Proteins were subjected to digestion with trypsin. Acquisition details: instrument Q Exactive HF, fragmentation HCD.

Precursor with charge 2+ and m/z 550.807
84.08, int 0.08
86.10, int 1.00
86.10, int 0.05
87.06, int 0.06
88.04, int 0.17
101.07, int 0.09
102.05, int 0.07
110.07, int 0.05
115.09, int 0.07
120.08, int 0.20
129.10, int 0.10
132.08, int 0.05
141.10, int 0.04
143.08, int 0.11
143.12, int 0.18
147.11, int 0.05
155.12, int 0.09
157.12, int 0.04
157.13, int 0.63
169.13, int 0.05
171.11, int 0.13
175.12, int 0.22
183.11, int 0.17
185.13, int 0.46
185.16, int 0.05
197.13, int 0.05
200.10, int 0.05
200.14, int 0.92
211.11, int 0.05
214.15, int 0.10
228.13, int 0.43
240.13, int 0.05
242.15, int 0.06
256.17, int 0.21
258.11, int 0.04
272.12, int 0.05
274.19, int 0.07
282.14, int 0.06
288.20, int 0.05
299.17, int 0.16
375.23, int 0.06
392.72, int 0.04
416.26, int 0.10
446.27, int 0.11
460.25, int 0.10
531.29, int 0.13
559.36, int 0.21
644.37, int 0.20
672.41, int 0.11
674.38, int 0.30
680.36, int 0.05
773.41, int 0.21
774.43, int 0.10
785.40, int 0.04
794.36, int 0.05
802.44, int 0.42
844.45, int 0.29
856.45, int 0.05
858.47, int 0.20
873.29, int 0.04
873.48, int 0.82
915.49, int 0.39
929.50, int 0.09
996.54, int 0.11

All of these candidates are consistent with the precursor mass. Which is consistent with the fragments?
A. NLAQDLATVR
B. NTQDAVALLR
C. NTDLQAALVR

A fits best. Matched fragment ions of the b and y series: 10 for A, 2 for B and 2 for C.

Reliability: high
Matched peaks: L/I immonium (86.10); a2 (200.14); y8 (873.48); int(LA-CO) (157.13); int(LA) (185.13); b2 (228.13); y7 (802.44); y6 (674.38); y1 (175.12); y5 (559.36); D immonium (88.04); b3 (299.17); y4 (446.27); Q immonium (101.07); y2 (274.19); y3 (375.23); a1 (87.06); b3-NH3 (282.14); int(AQ) (200.10); b2-NH3 (211.11); y8-NH3 (856.45); y7-H2O^2+ (392.72)